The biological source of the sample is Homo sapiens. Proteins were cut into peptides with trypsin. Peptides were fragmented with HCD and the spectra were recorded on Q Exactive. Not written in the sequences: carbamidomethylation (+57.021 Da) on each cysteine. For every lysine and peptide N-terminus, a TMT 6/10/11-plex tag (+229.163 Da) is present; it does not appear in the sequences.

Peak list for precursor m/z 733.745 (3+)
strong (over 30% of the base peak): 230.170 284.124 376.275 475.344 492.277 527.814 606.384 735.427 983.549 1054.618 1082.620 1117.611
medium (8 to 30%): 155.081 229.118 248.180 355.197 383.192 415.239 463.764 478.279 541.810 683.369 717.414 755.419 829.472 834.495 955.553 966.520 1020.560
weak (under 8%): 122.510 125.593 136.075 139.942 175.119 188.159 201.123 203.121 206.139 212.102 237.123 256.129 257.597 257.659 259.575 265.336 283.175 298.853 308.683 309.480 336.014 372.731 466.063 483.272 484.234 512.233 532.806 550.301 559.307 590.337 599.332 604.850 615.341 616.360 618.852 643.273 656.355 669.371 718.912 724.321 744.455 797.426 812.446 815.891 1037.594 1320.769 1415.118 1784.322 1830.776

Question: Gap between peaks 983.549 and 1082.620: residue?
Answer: With a residue mass of 99.068, valine (V) matches the gap of 99.071.

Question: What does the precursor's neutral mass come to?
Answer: Result 2198.213 Da; calc: (m/z − 1.00728) × 3.

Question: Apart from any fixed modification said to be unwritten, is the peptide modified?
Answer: No reportable modification.

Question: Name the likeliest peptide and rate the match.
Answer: RTEGVGPGVPGEVEMVK
Probability correct: 0.99
Other contenders: -

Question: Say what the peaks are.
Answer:
- GP internal, 155.081
- EV-CO internal, 201.123
- GPG internal, 212.102
- EV internal, 229.118
- tag ion, 230.170
- PGE internal, 284.124
- b3 2+, 308.683
- y1, 376.275
- VPGE internal, 383.192
- b6 2+, 415.239
- b7 2+, 463.764
- y2, 475.344
- b8-H2O 2+, 483.272
- b8 2+, 492.277
- PGEVE internal, 512.233
- b9-H2O 2+, 532.806
- b9 2+, 541.810
- y8-H2O 2+, 550.301
- y8 2+, 559.307
- b10 2+, 590.337
- b3-NH3, 599.332
- y3, 606.384
- b3, 616.360
- b11 2+, 618.852
- PGEVEM internal, 643.273
- b4-NH3, 656.355
- b12 2+, 683.369
- y4-H2O, 717.414
- y4, 735.427
- b5-NH3, 755.419
- b14 2+, 797.426
- b6-NH3, 812.446
- b6, 829.472
- y5, 834.495
- a8, 955.553
- b8-NH3, 966.520
- b8, 983.549
- y7, 1020.560
- a9, 1054.618
- b9, 1082.620
- y8, 1117.611

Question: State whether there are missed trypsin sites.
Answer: Count: 1. Location: after R1.

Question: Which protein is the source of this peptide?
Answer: Mitogen-activated protein kinase 3 (MAPK3, P27361), residues 16 to 32.